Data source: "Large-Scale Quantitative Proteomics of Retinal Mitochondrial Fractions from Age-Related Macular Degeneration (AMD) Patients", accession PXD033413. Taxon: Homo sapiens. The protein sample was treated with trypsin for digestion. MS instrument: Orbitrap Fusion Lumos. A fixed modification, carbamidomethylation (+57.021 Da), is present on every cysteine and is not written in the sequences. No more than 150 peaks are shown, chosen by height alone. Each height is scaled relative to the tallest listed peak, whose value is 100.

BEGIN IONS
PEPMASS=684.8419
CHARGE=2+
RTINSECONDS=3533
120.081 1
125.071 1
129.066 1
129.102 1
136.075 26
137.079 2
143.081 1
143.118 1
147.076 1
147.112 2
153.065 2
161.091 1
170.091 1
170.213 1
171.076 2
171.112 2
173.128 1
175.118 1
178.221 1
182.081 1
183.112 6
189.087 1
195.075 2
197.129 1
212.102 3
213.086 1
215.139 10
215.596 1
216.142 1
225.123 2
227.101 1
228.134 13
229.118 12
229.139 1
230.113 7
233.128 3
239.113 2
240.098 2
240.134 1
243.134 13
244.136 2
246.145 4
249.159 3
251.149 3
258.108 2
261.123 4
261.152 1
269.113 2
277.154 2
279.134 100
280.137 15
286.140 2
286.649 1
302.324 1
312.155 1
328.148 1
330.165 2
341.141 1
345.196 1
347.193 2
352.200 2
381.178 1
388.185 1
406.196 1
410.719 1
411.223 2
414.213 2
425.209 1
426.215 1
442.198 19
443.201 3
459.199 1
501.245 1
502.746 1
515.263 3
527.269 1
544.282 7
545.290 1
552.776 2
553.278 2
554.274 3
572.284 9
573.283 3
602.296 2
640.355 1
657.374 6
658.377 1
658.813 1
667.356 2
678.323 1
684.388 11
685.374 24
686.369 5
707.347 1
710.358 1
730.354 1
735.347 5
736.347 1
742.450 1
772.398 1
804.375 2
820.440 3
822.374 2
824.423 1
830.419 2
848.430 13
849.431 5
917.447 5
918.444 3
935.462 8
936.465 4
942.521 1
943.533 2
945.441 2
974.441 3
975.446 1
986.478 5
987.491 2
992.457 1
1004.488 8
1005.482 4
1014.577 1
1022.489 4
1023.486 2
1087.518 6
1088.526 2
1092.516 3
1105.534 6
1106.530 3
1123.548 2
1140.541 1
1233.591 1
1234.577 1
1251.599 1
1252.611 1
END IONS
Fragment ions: 246.145 (y2), 347.193 (y3), 171.112 (b2), 572.284 (b5), 848.430 (b7), 935.462 (b8), 1022.489 (b9), 1123.548 (b10), 1251.599 (b11), 228.134 (y2-H2O), 229.118 (y2-NH3), 330.165 (y3-NH3), 554.274 (b5-H2O), 667.356 (b6-H2O), 830.419 (b7-H2O), 917.447 (b8-H2O), 1004.488 (b9-H2O), 502.746 (b9-H2O^2), 1105.534 (b10-H2O), 1233.591 (b11-H2O), 1234.577 (b11-NH3), 143.118 (a2), 820.440 (a7), 352.200 (internal-THL), 414.213 (internal-HLY), 459.199 (internal-GYTH), 501.245 (internal-HLYS), 515.263 (internal-YTHL), 136.075 (immonium Y), 137.079 (immonium Y+i), 229.139 (y2-H2O+i), 573.283 (b5+i), 849.431 (b7+i), 918.444 (b8-H2O+i), 936.465 (b8+i), 1005.482 (b9-H2O+i), 1023.486 (b9+i), 1106.530 (b10-H2O+i), 1252.611 (b11+i)
Possible sequences:
- LGYTHLYSSTQV 99%
Mods: none; Chemical formula: C62H93N15O20; Calculated monoisotopic mass: 1367.6721 Da; Peptide ends: one end was not made by the enzyme